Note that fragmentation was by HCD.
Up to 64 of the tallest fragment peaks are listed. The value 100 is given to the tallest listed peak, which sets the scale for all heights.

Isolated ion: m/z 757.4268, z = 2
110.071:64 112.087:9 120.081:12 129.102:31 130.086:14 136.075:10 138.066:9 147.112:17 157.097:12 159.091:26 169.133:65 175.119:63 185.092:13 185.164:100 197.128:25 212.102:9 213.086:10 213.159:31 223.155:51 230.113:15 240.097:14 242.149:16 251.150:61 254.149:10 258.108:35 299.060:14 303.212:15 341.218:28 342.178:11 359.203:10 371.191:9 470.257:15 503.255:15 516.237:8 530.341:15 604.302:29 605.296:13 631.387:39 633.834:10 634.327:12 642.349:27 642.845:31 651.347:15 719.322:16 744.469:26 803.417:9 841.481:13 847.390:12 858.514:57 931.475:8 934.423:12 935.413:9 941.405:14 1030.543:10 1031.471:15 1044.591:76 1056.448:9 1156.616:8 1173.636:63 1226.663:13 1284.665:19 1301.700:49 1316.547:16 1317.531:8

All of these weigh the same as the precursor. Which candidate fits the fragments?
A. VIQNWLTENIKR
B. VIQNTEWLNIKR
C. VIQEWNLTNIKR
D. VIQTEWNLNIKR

Candidate C. The b and y ions that match come to 8 for A, 8 for B, 13 for C and 8 for D.

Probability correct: 0.99
Peak labels: R-NH3 immonium at 112.087; W immonium at 159.091; y1 at 175.119; a2 at 185.164; b2 at 213.159; int QE-CO at 230.113; int QE-H2O at 240.097; int IQ at 242.149; int QE at 258.108; y2 at 303.212; b3 at 341.218; int IQE at 371.191; b4 at 470.257; y4 at 530.341; y5 at 631.387; y10-H2O²⁺ at 642.349; y10-H2O²⁺ iso1 at 642.845; y10²⁺ at 651.347; y6 at 744.469; y7-NH3 at 841.481; y7 at 858.514; y8 at 1044.591; y9-NH3 at 1156.616; y9 at 1173.636; y10-NH3 at 1284.665; y10 at 1301.700
Likely co-fragmented peptide: HLSQDTGSPSGMRPWEDLPSQDTGSPSR/4 at m/z 757.10, with b2 at 251.150; y3 at 359.203; y5 at 503.255; y6 at 604.302; y8 at 847.390; y9 at 934.423; y10 at 1031.471